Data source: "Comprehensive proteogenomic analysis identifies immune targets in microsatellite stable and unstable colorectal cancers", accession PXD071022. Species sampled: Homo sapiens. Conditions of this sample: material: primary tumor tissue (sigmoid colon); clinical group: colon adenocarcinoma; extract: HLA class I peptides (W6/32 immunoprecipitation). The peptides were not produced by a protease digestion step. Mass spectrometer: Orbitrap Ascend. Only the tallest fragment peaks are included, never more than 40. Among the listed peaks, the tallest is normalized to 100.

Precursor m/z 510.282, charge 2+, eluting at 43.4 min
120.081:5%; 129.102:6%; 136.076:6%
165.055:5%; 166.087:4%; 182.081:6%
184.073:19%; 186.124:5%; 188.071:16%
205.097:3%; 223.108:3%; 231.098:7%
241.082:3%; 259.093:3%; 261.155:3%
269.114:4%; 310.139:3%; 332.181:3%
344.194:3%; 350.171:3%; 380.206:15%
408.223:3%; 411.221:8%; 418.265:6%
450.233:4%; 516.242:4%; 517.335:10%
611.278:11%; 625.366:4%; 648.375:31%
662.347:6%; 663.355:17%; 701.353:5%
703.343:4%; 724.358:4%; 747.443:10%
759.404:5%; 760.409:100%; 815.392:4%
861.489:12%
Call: GTNVMVTVAK, near certain
Mods: none
Chemical formula: C43H78N12O14S
Explained intensity: 21%
Cleavages seen: 6 of 9
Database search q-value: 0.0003
Source protein: Signal peptide peptidase (HM13, Q8TCT9)
Position in protein: 225-234
Organism: Homo sapiens
Precursor neutral mass: 1018.549 Da
Annotation:
120.081:5% (?); 129.102:6% (y1-H2O); 136.076:6% (?)
165.055:5% (?); 166.087:4% (?); 182.081:6% (?)
184.073:19% (?); 186.124:5% (?); 188.071:16% (?)
205.097:3% (?); 223.108:3% (?); 231.098:7% (?)
241.082:3% (?); 259.093:3% (?); 261.155:3% (?)
269.114:4% (?); 310.139:3% (?); 332.181:3% (?)
344.194:3% (?); 350.171:3% (?); 380.206:15% (?)
408.223:3% (?); 411.221:8% (?); 418.265:6% (y4)
450.233:4% (?); 516.242:4% (?); 517.335:10% (y5)
611.278:11% (?); 625.366:4% (?); 648.375:31% (y6)
662.347:6% (?); 663.355:17% (?); 701.353:5% (?)
703.343:4% (b7); 724.358:4% (?); 747.443:10% (y7)
759.404:5% (?); 760.409:100% (?); 815.392:4% (?)
861.489:12% (y8)